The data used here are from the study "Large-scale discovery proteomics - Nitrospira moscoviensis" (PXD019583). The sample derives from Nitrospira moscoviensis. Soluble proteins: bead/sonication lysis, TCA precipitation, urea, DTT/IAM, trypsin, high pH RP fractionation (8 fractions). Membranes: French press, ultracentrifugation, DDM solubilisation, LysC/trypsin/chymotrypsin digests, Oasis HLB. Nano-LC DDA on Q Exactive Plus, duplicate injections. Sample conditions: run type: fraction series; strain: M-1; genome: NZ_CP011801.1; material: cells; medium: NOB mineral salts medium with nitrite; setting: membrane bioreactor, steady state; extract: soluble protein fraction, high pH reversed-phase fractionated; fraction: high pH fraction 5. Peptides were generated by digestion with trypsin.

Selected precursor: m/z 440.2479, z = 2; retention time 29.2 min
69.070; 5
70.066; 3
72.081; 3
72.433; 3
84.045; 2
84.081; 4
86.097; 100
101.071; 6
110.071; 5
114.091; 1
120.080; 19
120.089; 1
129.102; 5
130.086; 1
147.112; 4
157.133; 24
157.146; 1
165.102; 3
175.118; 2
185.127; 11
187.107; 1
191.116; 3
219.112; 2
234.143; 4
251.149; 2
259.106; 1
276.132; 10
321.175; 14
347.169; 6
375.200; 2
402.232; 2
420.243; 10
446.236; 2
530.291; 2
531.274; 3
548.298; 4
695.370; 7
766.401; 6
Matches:
* IAFQVSSK (99%)
PTMs: none
Calculated mass: 878.4862 Da
Mass error: -5.6 ppm
Share of listed intensity explained: 90%
Backbone bonds with an ion: 7 of 7
Source protein: DNA translocase FtsK 2 (ftsK, A0A0K2G7I9)
Residues: 656-663
Taxon: Nitrospira moscoviensis
Observed mass: 878.481 Da
Annotated peaks: imm(L/I) = 86.097, a2 = 157.133, imm(F) = 120.080, y3 = 321.175, b2 = 185.127, internal FQ = 276.132, y4 = 420.243, y6 = 695.370, imm(Q) = 101.071, y7 = 766.401, internal AFQ = 347.169, y1-H2O = 129.102, y1 = 147.112, y5 = 548.298, imm(K-NH3) = 84.081, y2 = 234.143, internal AF-CO = 191.116, y5-NH3 = 531.274, imm(V) = 72.081, internal AF = 219.112, internal FQV = 375.200, internal AFQV = 446.236, y5-H2O = 530.291, imm(Q-NH3) = 84.045, y4-H2O = 402.232, y1-NH3 = 130.086, internal VS = 187.107